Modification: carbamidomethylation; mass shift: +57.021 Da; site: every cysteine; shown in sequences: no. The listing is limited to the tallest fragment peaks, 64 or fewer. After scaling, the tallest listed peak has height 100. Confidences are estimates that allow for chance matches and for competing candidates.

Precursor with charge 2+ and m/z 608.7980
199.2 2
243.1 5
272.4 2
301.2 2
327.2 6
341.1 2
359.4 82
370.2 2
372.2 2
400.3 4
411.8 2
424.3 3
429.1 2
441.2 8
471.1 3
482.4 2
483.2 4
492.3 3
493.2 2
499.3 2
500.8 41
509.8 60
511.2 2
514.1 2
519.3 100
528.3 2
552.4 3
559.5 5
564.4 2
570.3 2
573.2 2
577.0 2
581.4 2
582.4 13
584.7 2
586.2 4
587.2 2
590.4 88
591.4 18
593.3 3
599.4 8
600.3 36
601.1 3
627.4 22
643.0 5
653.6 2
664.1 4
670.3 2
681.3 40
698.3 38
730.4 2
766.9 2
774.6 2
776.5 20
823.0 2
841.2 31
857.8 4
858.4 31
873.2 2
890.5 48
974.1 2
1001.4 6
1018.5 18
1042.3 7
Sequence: VVQNWACPSR
ID confidence: confident, 99%
Runners-up: none found
Molecular formula: C52H81N17O15S
Precursor error: -0.4 ppm
Intensity explained: 73%
Cleavages seen: 8 of 9
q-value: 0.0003
Observed mass: 1215.581 Da
Annotated peaks: 359.4 y(3), 519.3 y(4), 590.4 y(5), 776.5 y(6), 890.5 y(7), 1018.5 y(8), 509.8 y(8)++, 559.5 y(9)++, 199.2 b(2), 327.2 b(3), 441.2 b(4), 627.4 b(5), 698.3 b(6), 858.4 b(7), 1042.3 b(9), 1001.4 y(8)-NH3, 424.3 b(4)-NH3, 681.3 b(6)-NH3, 599.4 a(5), 591.4 y(5) isotope

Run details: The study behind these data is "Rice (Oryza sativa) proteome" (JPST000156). Sample from Oryza sativa. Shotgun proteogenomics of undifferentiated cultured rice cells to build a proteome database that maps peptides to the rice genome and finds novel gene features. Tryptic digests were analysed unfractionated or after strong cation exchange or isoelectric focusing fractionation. Conditions of this sample: material: undifferentiated cultured cells; extract: tryptic digest. Digestion enzyme: trypsin. Instrument for these spectra: LTQ Orbitrap. MS2 resolution: low (0.5 m/z tolerance).